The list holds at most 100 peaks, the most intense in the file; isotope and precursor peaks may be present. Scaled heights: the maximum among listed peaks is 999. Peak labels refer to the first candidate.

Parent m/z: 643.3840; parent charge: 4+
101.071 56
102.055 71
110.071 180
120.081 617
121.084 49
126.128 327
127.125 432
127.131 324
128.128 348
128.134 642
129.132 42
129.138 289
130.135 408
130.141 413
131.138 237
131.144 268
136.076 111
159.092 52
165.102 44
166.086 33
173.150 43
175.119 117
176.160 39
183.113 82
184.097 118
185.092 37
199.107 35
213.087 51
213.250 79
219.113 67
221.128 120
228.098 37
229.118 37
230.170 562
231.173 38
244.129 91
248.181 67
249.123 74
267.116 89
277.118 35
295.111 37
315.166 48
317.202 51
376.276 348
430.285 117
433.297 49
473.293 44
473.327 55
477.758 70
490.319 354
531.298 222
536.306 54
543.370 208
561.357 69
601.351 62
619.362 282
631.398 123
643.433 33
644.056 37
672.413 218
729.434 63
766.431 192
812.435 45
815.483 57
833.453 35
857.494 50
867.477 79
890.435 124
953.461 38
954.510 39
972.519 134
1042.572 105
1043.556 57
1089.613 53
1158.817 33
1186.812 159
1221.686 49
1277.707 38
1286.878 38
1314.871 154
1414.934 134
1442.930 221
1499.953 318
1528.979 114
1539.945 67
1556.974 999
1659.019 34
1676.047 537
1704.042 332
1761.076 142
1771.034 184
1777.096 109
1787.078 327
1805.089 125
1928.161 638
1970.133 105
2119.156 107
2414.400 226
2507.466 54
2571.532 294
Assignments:
y1 +K(+229.16)	376.276
y2 +N	490.319
y3 +E	619.362
y4 +F	766.431
y5 +T	867.477
b4	1186.812
b5 +Q	1314.871
b6 +Q	1442.930
b7 +G	1499.953
b8 +G	1556.974
b9 +F	1704.042
b10 +T	1805.089
y2-NH3	473.293
y3-H2O	601.351
b8-NH3	1539.945
b10-H2O	1787.078
b13-NH3++	1089.613
a4	1158.817
a5	1286.878
a6	1414.934
a8	1528.979
a9	1676.047
a10	1777.096
imm(Q)	101.071
imm(E)	102.055
imm(F)	120.081
tag ion	230.170
reporter	126.128
reporter	127.125
reporter	127.131
reporter	128.128
reporter	128.134
reporter	129.132
reporter	129.138
reporter	130.135
reporter	130.141
reporter	131.138
reporter	131.144
imm(F) isotope	121.084
tag ion isotope	231.173
First choice: (+229.16)-K(+229.16)K(+229.16)IEQQGGFTFENK(+229.16)
How sure: very high, 99%
PTMs: a TMT 6/10/11-plex tag on the N-terminus, a TMT 6/10/11-plex tag on K1, a TMT 6/10/11-plex tag on K2 and a TMT 6/10/11-plex tag on K14 | Elemental formula: C106[13C]16H196N24[15N]4O31 | Error: +1.1 ppm | Matched intensity: 64% | Backbone bonds with an ion: 10 of 13 | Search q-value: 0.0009 | Organism: Homo sapiens | Order not shown by the fragments: K1-E4

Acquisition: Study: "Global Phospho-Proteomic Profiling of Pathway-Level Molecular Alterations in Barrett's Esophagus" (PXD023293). The material is from Homo sapiens. Cleaved with trypsin. Which instrument? Q Exactive HF-X. These are deconvoluted peaks, so an ion of higher charge, the precursor included, can appear at its 1+ m/z.